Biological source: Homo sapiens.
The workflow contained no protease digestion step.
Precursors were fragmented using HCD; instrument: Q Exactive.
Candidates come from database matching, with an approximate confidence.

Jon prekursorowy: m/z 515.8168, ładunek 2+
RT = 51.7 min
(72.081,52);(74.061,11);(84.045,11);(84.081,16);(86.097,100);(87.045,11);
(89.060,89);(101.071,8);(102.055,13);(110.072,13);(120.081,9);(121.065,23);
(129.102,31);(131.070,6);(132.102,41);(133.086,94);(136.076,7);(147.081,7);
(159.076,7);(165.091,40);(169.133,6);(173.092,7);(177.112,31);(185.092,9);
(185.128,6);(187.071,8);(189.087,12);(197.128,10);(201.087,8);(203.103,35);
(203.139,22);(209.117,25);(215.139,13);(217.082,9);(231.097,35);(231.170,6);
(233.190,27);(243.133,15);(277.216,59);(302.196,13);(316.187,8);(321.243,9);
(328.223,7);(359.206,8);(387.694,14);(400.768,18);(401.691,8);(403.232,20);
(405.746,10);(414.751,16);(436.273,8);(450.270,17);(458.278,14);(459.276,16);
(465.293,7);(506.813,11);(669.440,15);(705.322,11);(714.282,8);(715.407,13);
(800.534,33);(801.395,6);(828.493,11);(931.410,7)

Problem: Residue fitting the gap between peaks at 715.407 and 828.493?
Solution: It works out to 113.086, which fits leucine or isoleucine (L/I) (residue mass 113.084).

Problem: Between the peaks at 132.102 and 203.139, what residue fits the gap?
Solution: Gap 71.037: alanine (A), residue mass 71.037.

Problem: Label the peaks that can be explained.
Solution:
ion	m/z
imm(L/I)	86.10
y1	132.10
a2	203.10
b2	231.10
y7	800.53
y2	203.14
y7²⁺	400.77
b8²⁺	450.27
b7²⁺	414.75
imm(K-NH3)	84.08
imm(E)	102.06
b6	715.41
a1	74.06
b7	828.49
imm(E-H2O)	84.05
prec-H2O²⁺	506.81
b7-H2O²⁺	405.75
y8²⁺	465.29
y2-H2O	185.13

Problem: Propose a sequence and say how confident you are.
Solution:
1. TESLRKIAL (99%)

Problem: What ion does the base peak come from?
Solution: The signal at m/z 86.097 corresponds to imm(L/I), namely the immonium ion of leucine or isoleucine.

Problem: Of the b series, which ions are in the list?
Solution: b2, b6, b7 and b8.

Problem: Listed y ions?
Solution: y1, y2, y7 and y8.